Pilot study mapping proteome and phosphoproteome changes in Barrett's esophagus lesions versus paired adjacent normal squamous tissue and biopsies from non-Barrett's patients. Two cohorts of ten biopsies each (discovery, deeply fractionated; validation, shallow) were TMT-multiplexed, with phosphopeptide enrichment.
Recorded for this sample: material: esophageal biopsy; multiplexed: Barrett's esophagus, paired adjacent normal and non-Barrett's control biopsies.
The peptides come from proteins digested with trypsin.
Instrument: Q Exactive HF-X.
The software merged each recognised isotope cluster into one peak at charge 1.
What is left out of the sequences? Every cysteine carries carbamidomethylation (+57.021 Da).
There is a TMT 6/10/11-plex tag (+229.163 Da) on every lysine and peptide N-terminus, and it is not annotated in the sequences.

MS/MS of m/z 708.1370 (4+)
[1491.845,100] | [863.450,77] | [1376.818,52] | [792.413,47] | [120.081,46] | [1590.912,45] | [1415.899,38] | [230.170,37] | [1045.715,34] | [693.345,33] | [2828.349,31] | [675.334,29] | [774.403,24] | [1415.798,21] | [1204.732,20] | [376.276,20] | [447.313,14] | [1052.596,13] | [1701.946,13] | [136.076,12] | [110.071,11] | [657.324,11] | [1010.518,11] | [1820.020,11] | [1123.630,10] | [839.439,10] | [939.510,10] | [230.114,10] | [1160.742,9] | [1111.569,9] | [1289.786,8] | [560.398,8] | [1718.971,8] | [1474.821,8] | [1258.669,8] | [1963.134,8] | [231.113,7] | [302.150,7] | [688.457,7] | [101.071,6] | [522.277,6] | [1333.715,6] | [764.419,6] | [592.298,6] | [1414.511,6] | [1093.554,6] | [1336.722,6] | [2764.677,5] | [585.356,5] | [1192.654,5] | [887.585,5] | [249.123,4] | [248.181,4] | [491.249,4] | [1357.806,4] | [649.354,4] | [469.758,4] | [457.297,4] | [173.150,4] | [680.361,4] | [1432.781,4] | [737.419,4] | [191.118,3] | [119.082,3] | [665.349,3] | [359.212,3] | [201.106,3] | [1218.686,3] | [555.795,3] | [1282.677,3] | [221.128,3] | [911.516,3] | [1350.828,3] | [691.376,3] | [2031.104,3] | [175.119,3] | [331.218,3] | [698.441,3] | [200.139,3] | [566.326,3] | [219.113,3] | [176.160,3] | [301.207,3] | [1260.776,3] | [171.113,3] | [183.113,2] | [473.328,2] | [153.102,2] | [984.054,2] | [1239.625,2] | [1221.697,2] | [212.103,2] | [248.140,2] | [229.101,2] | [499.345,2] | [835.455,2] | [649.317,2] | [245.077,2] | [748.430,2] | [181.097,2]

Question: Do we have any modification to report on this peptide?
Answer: Yes, the following: deamidation on N11.

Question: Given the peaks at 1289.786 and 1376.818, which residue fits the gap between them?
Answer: Observed 87.032, residue mass 87.032, matched to serine (S).

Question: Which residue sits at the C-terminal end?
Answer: It is lysine (K).

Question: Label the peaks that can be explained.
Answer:
101.071  imm. Q
120.081  imm. F
171.113  internal VA
191.118  internal AF-CO
212.103  internal TQ-H2O
219.113  internal AF
221.128  internal FT-CO
230.114  internal TQ
230.170  intact tag
231.113  internal FT-H2O
245.077  internal ED
249.123  internal FT
331.218  b1
376.276  y1
447.313  y2
491.249  b2
560.398  y3
592.298  b3
665.349  a4
675.334  b4-H2O
688.457  y5
693.345  b4
737.419  y10-H2O²⁺
764.419  a5
774.403  b5-H2O
792.413  b5
835.455  a6
863.450  b6
984.054  y14²⁺
1010.518  b7
1045.715  y6
1093.554  b8-H2O
1111.569  b8
1160.742  y7
1239.625  b9
1289.786  y8
1376.818  y9
1474.821  y10-NH3
1491.845  y10
1590.912  y11
1701.946  y12-NH3
1718.971  y12
1820.020  y13

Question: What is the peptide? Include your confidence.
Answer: TCTTVAFTQVN[+0.9840]SEDKGALAK 0.98

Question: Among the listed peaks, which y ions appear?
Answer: y1, y2, y3, y5, y6, y7, y8, y9, y10, y11, y12, y13 and y14.

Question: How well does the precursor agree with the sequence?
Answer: Taking 708.1372 as the calculated m/z, the error equals -0.3 ppm.

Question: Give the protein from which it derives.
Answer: Large ribosomal subunit protein eL8 (RPL7A, P62424), residues 198 to 217.